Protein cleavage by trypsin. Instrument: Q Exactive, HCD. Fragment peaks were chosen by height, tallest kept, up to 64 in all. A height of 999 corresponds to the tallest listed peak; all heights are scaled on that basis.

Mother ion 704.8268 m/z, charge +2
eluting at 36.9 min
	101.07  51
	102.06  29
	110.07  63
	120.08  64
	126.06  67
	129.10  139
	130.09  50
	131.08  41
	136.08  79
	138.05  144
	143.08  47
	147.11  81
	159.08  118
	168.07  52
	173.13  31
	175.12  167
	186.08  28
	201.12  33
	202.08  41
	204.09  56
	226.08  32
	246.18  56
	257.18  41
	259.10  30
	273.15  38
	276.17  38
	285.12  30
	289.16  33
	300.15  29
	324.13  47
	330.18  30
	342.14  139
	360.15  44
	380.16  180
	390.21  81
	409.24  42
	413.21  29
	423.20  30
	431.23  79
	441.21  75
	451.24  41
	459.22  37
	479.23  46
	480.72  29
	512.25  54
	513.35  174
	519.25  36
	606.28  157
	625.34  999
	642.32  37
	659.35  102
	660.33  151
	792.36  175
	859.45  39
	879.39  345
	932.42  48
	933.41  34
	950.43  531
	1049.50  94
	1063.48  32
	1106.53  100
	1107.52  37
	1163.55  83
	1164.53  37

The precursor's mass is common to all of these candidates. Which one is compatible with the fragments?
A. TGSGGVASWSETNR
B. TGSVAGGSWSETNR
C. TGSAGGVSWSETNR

A - TGSGGVASWSETNR. b and y ions matched in the spectrum: 14 for A, 9 for B and 9 for C.

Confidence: firm
Ions assigned: 102.06 is Imm-E; 131.08 is a2+; 159.08 is b2+; 175.12 is y1+; 202.08 is int GSG; 259.10 is int GSGG; 285.12 is b4-H2O+; 289.16 is y2+; 342.14 is b5-H2O+; 360.15 is b5+; 390.21 is y3+; 431.23 is a6+; 441.21 is b6-H2O+; 459.22 is b6+; 512.25 is b7-H2O+; 519.25 is y4+; 606.28 is y5+; 792.36 is y6+; 879.39 is y7+; 932.42 is y8-H2O+; 933.41 is y8-NH3+; 950.43 is y8+; 1049.50 is y9+; 1106.53 is y10+; 1163.55 is y11+